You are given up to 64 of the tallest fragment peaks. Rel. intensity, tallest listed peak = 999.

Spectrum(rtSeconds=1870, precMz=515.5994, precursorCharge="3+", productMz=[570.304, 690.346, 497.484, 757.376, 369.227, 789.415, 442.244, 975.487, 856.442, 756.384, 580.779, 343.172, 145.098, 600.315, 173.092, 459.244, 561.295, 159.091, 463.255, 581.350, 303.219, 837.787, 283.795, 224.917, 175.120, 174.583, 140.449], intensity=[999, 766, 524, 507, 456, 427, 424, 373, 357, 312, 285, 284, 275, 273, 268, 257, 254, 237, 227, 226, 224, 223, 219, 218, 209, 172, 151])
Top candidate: RGEVQWVEEEKR (confident)
Modified residues: none
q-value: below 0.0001
Residues whose order the peaks leave open: R1-E3
Annotated peaks:
| m/z | ion |
|---|---|
| 159.091 | W immonium |
| 175.120 | y1+ |
| 303.219 | y2+ |
| 343.172 | b3+ |
| 442.244 | b4+ |
| 570.304 | b5+ |
| 690.346 | y5+ |
| 756.384 | b6+ |
| 789.415 | y6+ |
| 975.487 | y7+ |

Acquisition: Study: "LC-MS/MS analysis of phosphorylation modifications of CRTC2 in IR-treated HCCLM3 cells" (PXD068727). The sample was obtained from Homo sapiens. For digestion, trypsin was used. Fragmentation was carried out by HCD, with Orbitrap Eclipse as the instrument.